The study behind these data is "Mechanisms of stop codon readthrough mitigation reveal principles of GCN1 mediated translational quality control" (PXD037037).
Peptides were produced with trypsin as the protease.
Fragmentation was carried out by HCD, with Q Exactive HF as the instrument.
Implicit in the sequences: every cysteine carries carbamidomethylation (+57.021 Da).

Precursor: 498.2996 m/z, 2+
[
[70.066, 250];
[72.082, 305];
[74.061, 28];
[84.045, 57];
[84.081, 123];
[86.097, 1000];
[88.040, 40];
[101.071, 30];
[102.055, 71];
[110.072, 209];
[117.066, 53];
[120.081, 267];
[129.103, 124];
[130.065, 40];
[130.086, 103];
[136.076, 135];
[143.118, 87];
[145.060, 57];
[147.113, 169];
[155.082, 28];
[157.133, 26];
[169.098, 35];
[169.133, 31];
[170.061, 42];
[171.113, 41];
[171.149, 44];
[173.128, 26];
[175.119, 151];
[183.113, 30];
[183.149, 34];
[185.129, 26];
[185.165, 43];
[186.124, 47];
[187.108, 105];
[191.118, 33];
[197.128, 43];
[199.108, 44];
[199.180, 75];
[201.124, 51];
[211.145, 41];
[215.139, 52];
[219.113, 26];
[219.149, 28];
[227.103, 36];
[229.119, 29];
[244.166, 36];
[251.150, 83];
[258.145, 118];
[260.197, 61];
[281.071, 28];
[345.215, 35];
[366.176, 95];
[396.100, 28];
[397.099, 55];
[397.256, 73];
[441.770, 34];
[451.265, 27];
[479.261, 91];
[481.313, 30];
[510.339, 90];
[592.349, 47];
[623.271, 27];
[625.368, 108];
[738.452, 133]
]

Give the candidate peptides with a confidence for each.
SGLLDIHLK
Confidence in the match: 99%

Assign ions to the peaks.
147.113 -> y1+ +K | 260.197 -> y2+ +L | 397.256 -> y3+ +H | 510.339 -> y4+ +I | 625.368 -> y5+ +D | 738.452 -> y6+ +L | 145.060 -> b2+ +SG | 258.145 -> b3+ +L | 129.103 -> y1-H2O+ | 130.086 -> y1-NH3+ | 117.066 -> a2+ | 366.176 -> DIH internal | 479.261 -> LDIH internal | 84.081 -> imm(K-NH3) | 86.097 -> imm(L/I) | 88.040 -> imm(D) | 110.072 -> imm(H)

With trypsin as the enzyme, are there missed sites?
The peptide contains none.

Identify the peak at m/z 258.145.
The ion b3+ accounts for m/z 258.145: the first 3 residues (SGL), charge 1+.